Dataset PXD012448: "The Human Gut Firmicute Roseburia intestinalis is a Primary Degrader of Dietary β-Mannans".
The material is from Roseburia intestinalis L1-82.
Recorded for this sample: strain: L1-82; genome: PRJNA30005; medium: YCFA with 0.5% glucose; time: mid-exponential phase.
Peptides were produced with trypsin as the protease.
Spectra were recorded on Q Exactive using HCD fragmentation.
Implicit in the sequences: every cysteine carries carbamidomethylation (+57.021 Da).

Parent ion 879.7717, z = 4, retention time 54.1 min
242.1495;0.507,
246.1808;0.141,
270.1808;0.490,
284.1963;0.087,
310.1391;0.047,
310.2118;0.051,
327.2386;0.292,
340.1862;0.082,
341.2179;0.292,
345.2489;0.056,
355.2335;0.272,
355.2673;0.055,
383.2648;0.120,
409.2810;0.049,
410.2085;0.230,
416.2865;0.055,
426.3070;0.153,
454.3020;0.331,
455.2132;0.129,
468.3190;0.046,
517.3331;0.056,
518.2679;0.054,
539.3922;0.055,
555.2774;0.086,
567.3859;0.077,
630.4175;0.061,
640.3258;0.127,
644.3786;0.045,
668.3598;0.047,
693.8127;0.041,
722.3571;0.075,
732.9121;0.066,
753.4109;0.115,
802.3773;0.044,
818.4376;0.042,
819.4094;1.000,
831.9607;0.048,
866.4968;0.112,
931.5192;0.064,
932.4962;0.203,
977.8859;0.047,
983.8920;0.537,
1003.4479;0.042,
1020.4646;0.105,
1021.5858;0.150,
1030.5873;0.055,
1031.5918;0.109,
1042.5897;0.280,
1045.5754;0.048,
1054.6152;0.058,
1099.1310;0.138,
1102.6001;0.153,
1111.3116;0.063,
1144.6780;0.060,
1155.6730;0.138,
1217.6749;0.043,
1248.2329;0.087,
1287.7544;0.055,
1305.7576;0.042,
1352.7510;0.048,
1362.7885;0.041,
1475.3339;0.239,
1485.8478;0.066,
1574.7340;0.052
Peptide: AIGLVIPELN(deam)GKLIGSAQRVPTPTGSTTILTAVVK [95%]
PTMs: deamidation on N10
Formula: C158H275N41O48
Bond coverage: 16 of 34
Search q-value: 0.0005
From protein: Glyceraldehyde-3-phosphate dehydrogenase (gap, C7GDN3)
Protein positions: 218-252
Species: Roseburia intestinalis
Neutral mass: 3515.058 Da
Order not fixed by the main ion series: A1-I2, P7-N10, G11-K12, G15-V20, P21-T22, P23-I29, V34-K35
Peak assignments:
  983.8920 y29 3+
  242.1495 b3
  270.1808 int(GLV)
  454.3020 b5
  327.2386 y3-H2O
  1042.5897 y21 2+
  355.2335 b4
  1475.3339 y29 2+
  426.3070 a5
  1021.5858 b10
  246.1808 y2
  1099.1310 y22 2+
  1155.6730 y23 2+
  455.2132 int(PELN(deam))
  640.3258 int(PELN(deam)GK)
  383.2648 int(IGLV)
  284.1963 int(IGL)
  1248.2329 y25 2+
  340.1862 int(IPE)
  567.3859 b6
  1485.8478 y15
  1111.3116 y33 3+
  630.4175 y6
  1054.6152 y31 3+
  345.2489 y3
  517.3331 y5
  539.3922 a6
  416.2865 y4
  355.2673 int(KLI)
  1287.7544 y13
  310.2118 int(VIP)
  644.3786 y13 2+